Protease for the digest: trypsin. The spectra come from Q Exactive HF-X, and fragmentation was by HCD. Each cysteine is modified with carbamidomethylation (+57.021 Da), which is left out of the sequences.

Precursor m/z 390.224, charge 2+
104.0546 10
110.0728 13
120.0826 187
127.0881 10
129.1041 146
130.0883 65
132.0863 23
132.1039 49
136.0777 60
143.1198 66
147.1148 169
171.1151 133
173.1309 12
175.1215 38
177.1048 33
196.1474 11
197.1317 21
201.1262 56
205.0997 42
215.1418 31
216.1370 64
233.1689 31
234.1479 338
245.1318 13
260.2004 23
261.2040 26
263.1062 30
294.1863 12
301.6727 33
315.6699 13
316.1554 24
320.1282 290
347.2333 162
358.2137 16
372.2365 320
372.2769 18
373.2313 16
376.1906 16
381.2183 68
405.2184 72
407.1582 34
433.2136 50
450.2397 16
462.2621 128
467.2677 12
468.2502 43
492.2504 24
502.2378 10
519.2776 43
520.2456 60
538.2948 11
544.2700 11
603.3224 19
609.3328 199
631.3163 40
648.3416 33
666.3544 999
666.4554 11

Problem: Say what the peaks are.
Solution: imm F 120.0826 | y1-H2O 129.1041 | y1-NH3 130.0883 | a2 143.1198 | y1 147.1148 | b2 171.1151 | int. IS-CO 173.1309 | int. GF-CO 177.1048 | int. IS 201.1262 | int. GF 205.0997 | y2-H2O 216.1370 | y2 234.1479 | int. FD 263.1062 | int. DIS 316.1554 | int. GFD 320.1282 | y3 347.2333 | int. FDI 376.1906 | precursor-H2O++ 381.2183 | a4 405.2184 | b4 433.2136 | y4 462.2621 | y5 609.3328 | y6-H2O 648.3416 | y6 666.3544

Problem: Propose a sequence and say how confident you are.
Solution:
- IGFDISK: 99%

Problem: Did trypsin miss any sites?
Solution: Count: 0.

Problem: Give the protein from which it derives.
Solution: Methyltransferase domain-containing protein (MX635_07205, A0AAW8RB23, Carnobacterium divergens), residues 122 to 128; the same sequence is also encoded elsewhere (other genes: 2).